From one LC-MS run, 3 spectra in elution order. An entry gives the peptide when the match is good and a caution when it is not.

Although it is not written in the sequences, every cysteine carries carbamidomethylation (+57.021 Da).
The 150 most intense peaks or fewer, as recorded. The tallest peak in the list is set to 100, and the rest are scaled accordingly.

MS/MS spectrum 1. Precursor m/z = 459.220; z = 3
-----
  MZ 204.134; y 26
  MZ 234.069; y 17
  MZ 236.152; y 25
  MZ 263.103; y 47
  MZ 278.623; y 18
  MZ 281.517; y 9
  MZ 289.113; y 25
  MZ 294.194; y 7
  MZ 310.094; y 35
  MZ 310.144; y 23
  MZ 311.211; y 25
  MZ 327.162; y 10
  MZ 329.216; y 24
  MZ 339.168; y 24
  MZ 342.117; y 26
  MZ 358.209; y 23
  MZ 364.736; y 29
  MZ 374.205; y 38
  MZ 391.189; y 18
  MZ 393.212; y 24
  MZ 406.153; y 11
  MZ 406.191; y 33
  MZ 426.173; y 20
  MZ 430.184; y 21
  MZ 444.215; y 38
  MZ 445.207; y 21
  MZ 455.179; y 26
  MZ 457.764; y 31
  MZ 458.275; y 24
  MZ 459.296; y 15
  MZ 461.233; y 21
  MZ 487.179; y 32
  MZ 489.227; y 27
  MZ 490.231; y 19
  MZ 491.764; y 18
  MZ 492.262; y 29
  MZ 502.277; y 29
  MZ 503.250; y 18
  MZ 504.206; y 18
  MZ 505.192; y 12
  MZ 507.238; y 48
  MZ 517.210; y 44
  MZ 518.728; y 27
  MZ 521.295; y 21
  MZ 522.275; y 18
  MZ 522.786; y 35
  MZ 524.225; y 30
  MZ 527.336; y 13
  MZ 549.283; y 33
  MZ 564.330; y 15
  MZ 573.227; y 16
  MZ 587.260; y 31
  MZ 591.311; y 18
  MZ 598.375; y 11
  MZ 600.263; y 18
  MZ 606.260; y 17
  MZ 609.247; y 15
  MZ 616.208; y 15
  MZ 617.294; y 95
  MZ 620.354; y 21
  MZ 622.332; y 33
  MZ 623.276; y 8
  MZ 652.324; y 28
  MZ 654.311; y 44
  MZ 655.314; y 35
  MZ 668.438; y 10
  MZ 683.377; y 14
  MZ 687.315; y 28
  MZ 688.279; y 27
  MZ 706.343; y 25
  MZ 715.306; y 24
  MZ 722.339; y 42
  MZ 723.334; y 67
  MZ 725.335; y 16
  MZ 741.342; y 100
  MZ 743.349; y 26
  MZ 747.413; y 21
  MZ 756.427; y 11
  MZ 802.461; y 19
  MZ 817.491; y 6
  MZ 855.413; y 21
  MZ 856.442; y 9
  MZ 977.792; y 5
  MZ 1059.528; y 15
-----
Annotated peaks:
741.342,y7+
617.294,b5-H2O+
723.334,y7-H2O+
507.238,y5+
654.311,y6+
722.339,b6+
374.205,y4-H2O+
655.314,y6+ isotope
549.283,y10++
489.227,y5-H2O+
204.134,y2+
311.211,internal KIS-H2O
329.216,internal KIS
490.231,y5-H2O+ isotope
491.764,y9++
504.206,b4-H2O+
606.260,b11-H2O++
505.192,b4-NH3+
Best match: DYDKISFN[Deamidated]STGK
Estimated confidence: high, 99%
PTMs: deamidation on N8; Matched intensity: 33%; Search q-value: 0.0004; Protein match: TonB-dependent Receptor Plug Domain (SAMN05444388_10978, A0A1M5S0F2); Position in protein: 564-575; Taxon: Flavobacterium johnsoniae; Observed mass: 1374.638 Da

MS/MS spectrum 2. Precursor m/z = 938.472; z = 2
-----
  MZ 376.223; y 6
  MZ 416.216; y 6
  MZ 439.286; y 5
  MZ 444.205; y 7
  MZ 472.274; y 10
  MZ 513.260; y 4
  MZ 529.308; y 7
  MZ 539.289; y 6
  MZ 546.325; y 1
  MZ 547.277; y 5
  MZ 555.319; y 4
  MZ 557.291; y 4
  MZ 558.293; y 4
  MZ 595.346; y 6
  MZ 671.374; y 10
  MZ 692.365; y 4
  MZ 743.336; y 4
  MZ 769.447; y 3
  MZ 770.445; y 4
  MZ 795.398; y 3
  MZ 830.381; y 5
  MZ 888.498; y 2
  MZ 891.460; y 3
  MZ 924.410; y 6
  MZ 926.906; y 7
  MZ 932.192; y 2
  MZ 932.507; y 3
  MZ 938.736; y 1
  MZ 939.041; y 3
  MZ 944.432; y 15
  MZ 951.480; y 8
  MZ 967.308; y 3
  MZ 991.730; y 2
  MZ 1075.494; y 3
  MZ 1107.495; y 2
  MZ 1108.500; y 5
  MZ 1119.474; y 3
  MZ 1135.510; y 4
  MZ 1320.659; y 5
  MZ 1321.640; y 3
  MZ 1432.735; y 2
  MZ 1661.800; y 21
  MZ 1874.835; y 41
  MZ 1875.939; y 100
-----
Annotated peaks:
1875.939,p+
1661.800,y15+
944.432,y8+
472.274,y4+
444.205,b5+
376.223,internal LVY
416.216,a5+
539.289,b6-H2O+
830.381,y7+
557.291,b6+
932.507,b9+
769.447,b8+
1432.735,y12+
1107.495,y9+
Best match: ITN[Deamidated]GGILVYNENDPEVK
Estimated confidence: fairly high, 85%
PTMs: deamidation on N3; Matched intensity: 54%; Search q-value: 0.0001; Observed mass: 1874.929 Da

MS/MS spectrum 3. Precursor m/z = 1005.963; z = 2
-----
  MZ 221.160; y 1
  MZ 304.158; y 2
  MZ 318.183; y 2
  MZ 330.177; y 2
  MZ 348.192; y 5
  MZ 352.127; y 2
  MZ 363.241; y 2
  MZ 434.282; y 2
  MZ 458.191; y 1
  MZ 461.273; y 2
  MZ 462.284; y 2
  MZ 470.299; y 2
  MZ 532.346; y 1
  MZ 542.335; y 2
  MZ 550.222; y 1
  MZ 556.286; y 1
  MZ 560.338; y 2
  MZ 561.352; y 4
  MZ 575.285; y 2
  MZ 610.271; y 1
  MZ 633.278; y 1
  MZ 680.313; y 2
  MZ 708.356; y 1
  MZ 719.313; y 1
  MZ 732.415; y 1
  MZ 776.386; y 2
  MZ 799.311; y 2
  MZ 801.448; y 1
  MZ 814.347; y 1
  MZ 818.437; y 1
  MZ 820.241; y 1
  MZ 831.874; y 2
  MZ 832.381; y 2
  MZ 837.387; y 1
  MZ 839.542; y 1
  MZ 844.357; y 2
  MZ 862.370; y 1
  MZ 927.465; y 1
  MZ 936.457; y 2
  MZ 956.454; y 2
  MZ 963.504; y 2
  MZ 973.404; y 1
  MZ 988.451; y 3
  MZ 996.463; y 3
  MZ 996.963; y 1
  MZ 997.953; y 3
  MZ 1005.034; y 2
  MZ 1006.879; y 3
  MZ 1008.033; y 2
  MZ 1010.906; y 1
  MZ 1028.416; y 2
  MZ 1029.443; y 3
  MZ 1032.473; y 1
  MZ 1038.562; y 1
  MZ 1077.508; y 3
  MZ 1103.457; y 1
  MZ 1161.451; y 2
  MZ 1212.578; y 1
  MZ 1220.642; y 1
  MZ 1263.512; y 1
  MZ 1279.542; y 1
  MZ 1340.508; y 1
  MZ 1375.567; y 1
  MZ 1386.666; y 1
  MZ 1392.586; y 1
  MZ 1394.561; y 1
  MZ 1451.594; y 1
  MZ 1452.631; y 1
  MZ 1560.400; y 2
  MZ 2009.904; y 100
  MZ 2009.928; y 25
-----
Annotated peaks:
348.192,b3+
996.463,p-NH3++
542.335,b5-H2O+
560.338,b5+
963.504,b9-H2O+
330.177,b3-H2O+
1028.416,y10+
461.273,b4+
996.963,p-NH3++ isotope
1375.567,y13-NH3+
1392.586,y13+
532.346,a5+
818.437,b8+
Best match: FTVIVGNSYGAGNYAMCGK via the M+2 peak
Estimated confidence: low, 55%
Runners-up: FTVIVGNSYGAGN[Deamidated]YAMCGK via the M+1 peak (very low, 25%); FTVIVGN[Deamidated]SYGAGNYAMCGK via the M+1 peak (very low, 5%)
Deamidation and a 13C precursor both add about 1 Da.
Observed mass: 2009.911 Da (M+2 peak)

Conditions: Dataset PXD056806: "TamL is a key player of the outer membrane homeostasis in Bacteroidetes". The analysed material came from Flavobacterium johnsoniae. Proteolysis: trypsin. The instrument used was timsTOF Pro.